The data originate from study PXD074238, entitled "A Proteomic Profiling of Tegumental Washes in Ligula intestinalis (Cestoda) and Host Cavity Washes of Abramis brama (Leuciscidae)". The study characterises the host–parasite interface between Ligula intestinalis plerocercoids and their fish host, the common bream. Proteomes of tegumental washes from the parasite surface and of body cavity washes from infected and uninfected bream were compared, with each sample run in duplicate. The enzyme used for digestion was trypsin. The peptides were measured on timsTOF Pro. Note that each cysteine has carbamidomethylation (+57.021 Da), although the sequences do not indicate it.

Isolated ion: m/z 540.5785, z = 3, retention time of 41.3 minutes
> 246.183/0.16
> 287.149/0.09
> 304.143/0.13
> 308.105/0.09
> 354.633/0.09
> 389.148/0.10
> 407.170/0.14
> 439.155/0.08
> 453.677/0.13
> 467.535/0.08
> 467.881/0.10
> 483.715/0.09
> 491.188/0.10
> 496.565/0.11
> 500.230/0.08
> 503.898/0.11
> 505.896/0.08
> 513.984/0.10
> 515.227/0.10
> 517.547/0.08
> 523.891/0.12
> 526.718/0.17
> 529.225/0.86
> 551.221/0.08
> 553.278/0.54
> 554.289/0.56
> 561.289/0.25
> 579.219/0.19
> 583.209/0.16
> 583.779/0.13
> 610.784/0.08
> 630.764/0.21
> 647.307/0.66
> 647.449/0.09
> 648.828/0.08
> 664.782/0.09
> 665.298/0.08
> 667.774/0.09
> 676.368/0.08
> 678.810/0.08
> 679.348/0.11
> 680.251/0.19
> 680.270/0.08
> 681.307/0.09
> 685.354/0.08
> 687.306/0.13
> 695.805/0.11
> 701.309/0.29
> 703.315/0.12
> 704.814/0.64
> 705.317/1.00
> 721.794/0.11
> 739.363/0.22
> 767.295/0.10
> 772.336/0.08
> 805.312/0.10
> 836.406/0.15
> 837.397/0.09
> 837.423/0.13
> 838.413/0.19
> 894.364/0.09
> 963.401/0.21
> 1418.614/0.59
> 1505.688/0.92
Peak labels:
246.183: y2
553.278: y4
739.363: y5
836.406: y6
561.289: y8++
647.307: y10++
704.814: y11++
1505.688: y12
695.805: y11-H2O++
767.295: b7-NH3
705.317: y11++ 13C
Proposed peptide: NPDGDREPWCFVK
Est. probability: 0.99
Modifications: only the fixed ones; Calculated monoisotopic mass: 1618.7198 Da; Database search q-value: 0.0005; Stretches of unproven order: G4-D5, R6-E7, C10-F11, V12-K13